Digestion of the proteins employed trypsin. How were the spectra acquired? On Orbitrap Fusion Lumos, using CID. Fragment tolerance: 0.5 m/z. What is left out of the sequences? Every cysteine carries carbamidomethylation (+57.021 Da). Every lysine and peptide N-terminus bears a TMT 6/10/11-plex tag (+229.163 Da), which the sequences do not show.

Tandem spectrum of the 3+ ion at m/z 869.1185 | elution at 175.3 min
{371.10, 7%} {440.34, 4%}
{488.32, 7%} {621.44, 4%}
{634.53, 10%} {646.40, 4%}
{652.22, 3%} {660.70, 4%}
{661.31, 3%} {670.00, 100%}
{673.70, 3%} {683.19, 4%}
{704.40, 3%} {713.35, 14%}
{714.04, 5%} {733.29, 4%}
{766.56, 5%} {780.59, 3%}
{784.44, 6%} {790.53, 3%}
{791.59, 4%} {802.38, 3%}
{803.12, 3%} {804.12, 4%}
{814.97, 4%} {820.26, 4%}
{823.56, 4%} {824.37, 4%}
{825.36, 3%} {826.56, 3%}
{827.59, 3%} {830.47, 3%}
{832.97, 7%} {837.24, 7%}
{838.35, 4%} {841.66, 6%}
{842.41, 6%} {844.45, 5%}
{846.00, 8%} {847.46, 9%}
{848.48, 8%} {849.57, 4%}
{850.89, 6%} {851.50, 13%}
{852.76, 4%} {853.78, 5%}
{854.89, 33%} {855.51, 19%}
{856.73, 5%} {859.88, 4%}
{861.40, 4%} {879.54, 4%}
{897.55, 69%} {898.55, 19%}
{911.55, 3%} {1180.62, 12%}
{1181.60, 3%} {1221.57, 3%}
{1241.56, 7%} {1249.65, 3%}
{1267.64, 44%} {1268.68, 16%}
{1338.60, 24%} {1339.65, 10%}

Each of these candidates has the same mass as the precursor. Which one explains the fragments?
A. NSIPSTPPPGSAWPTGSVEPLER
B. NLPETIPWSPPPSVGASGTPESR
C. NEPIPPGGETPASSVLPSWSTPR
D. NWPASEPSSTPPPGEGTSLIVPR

Best fit: B
Matching the b and y ions to the spectrum gives 1 for A, 17 for B, 6 for C and 4 for D.

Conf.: almost certain, 99%
Peak labels:
| m/z | ion |
|---|---|
| 488.32 | y4 |
| 646.40 | y6 |
| 733.29 | y7 |
| 861.40 | y9 |
| 1241.56 | y13 |
| 621.44 | y13 2+ |
| 1338.60 | y14 |
| 670.00 | y14 2+ |
| 713.35 | y15 2+ |
| 854.89 | y17 2+ |
| 911.55 | y18 2+ |
| 784.44 | b5 |
| 897.55 | b6 |
| 1180.62 | b8 |
| 1267.64 | b9 |
| 634.53 | b9 2+ |
| 823.56 | b13 2+ |
| 846.00 | y17-H2O 2+ |
| 879.54 | b6-H2O |
| 1249.65 | b9-H2O |
| 898.55 | b6 isotope |
| 1181.60 | b8 isotope |
| 1268.68 | b9 isotope |
| 1339.65 | y14 isotope |